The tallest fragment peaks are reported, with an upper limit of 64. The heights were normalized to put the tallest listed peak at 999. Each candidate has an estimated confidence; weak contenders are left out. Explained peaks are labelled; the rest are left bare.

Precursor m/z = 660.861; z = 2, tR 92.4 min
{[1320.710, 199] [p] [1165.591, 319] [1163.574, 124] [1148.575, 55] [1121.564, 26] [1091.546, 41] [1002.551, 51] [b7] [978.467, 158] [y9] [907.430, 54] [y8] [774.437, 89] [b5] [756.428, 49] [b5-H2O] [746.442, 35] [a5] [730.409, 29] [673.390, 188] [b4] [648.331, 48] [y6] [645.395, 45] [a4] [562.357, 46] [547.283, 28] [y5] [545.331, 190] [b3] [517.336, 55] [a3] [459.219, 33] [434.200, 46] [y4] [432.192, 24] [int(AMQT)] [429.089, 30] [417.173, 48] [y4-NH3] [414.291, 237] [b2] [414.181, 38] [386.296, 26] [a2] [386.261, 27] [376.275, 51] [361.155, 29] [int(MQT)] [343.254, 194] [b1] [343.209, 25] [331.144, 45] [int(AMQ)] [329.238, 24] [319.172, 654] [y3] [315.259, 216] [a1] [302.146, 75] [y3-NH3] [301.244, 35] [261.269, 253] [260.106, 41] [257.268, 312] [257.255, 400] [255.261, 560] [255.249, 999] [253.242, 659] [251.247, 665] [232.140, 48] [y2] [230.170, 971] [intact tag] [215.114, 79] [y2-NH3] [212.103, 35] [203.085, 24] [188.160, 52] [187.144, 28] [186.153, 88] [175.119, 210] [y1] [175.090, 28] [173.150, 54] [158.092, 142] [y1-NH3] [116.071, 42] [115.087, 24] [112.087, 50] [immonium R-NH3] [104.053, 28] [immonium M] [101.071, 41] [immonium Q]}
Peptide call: [+229.1629]-IAMQTLDSGR (firm)
Calculated mass: 1319.7070 Da
Share of listed intensity explained: 46%
Bond coverage: 9 of 9
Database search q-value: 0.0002
Measured neutral mass: 1319.707 Da

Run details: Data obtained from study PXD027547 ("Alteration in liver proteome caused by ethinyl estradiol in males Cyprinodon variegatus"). The sample originates from Cyprinodon variegatus. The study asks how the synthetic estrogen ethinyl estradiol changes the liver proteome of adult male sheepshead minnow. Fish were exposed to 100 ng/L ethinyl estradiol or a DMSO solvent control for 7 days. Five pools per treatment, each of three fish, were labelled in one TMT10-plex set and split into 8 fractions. Recorded for this sample: run type: fraction series; material: liver; sex: male; TMT mix: 5 ethinyl estradiol 100 ng/L pools and 5 solvent control (DMSO) pools; time: 7 days exposure. Proteolysis: trypsin. MS/MS acquired on LTQ Orbitrap Elite.